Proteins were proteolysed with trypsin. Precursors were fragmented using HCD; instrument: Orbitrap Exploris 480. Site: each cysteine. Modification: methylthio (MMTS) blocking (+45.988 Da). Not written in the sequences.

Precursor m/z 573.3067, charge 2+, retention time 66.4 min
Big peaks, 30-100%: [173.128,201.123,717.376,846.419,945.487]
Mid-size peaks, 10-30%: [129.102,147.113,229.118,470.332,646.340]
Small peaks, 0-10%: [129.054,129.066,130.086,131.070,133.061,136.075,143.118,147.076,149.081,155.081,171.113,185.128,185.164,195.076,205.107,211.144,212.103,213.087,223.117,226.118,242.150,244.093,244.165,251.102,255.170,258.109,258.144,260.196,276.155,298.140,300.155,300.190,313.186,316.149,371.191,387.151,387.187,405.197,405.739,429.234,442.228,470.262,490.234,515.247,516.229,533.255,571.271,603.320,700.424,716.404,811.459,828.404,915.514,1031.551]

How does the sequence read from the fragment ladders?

Precursor m/z 573.3067 at 2+ works out to 1144.599 Da neutral mass.

y ions: C-terminus first, starting mass water plus a proton (19.018):
y1 147.113: +128.095 = K
y2 276.155: +129.042 = E
y3 405.197: +129.042 = E
y4 533.255: +128.058 = Q
y5 646.340: +113.085 = L/I
y6 717.376: +71.036 = A
y7 846.419: +129.043 = E
y8 945.487: +99.068 = V
From the last y ion to the whole peptide (MH+): 200.12 = a mass that would fit L/I + S, or T + V

Stepping through the b ions from the N-terminus, beginning from a proton (1.007):
b2 201.123: +200.116 = a mass that would fit L/I + S, or T + V
b3 300.190: +99.067 = V
b4 429.234: +129.044 = E

Putting the steps together: (200.116 Da)VEALQEEK. This is not a full sequence. Each L may be isoleucine.

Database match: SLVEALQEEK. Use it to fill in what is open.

The gap of 200.116 is SL, calculated 200.116.
Peptide mass: 1144.598 Da (calculated).

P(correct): 0.99
Fragment assignments:
ion	m/z
y1	147.11
y2	276.16
y3	405.20
y4	533.26
y5	646.34
y6	717.38
y7	846.42
y8	945.49
b2	201.12
b3	300.19
b4	429.23
y1-H2O	129.10
y1-NH3	130.09
y2-H2O	258.14
y3-H2O	387.19
y4-H2O	515.25
y4-NH3	516.23
y7-H2O	828.40
a2	173.13
int(AL)	185.13
int(VE)	229.12
int(LQ)	242.15
int(QE)	258.11
int(VEA)	300.16
int(ALQ)	313.19
int(LQE)	371.19
int(QEE)	387.15
int(EALQ)	442.23